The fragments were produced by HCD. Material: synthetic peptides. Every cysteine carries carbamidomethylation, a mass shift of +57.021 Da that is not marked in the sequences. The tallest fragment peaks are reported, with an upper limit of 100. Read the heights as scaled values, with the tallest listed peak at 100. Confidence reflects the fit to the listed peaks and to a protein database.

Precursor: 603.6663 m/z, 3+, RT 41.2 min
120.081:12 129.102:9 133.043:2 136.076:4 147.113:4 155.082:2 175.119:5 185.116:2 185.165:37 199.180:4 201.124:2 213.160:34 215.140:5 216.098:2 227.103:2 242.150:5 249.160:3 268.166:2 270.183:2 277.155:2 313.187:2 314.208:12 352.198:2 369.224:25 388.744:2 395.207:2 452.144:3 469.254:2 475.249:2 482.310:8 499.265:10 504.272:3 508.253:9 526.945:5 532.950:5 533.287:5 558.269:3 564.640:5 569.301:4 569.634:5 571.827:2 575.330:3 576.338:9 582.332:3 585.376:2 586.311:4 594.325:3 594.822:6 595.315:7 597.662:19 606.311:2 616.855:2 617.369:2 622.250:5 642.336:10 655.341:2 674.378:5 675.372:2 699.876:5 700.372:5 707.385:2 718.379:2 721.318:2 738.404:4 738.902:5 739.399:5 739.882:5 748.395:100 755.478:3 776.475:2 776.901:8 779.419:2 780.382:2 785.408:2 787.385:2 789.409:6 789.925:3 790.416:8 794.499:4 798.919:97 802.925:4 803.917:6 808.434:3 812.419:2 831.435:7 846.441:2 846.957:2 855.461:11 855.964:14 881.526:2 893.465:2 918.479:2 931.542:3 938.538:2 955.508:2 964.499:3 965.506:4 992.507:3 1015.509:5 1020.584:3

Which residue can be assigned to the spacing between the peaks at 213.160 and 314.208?
Observed 101.048, residue mass 101.048, matched to threonine (T).

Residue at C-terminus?
Residue: arginine (R).

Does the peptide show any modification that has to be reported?
No modifications to list.

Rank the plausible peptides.
VLTPNRIPEFCIPPR - confident, 99%

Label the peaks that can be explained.
imm. F 120.081 | imm. C(cam) 133.043 | y1 175.119 | y3²⁺ 185.116 | a2 185.165 | b2 213.160 | int(LT) 215.140 | int(PE) 227.103 | b3 314.208 | y3-NH3 352.198 | y3 369.224 | b7-H2O²⁺ 388.744 | y6²⁺ 395.207 | int(TPNR) 469.254 | y4 482.310 | y12³⁺ 499.265 | y8²⁺ 508.253 | y13³⁺ 532.950 | y13³⁺ isotope 533.287 | b10-H2O²⁺ 575.330 | p-H2O³⁺ 597.662 | y5 642.336 | b11-H2O²⁺ 655.341 | y11²⁺ 699.876 | y11²⁺ isotope 700.372 | int(PNRIPE) 707.385 | y12-NH3²⁺ 739.882 | y12²⁺ 748.395 | b7-H2O 776.475 | y6 789.409 | y13²⁺ 798.919 | y14²⁺ 855.461 | y14²⁺ isotope 855.964 | y8 1015.509 | b9 1020.584